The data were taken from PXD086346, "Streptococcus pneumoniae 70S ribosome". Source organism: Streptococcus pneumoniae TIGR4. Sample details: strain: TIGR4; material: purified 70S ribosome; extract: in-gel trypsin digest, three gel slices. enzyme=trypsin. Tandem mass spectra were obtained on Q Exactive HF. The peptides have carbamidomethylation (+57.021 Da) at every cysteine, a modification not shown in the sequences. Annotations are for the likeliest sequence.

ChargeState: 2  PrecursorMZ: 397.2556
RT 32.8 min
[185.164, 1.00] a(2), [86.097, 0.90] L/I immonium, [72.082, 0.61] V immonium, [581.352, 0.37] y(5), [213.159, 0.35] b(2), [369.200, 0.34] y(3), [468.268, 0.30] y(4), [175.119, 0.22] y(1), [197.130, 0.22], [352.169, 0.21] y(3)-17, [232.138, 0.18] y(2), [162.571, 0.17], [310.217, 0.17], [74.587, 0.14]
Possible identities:
- VLLVHGR - firm, 99%
Formula: C36H64N12O8; Intensity explained: 87%; Cleavages seen: 5 of 6; Source protein: alanine transaminase (SP_1994, A0A0H2URS4); Position in protein: 361-367; Species: Streptococcus pneumoniae; Neutral mass: 792.497 Da; Stretches of unproven order: V1-L2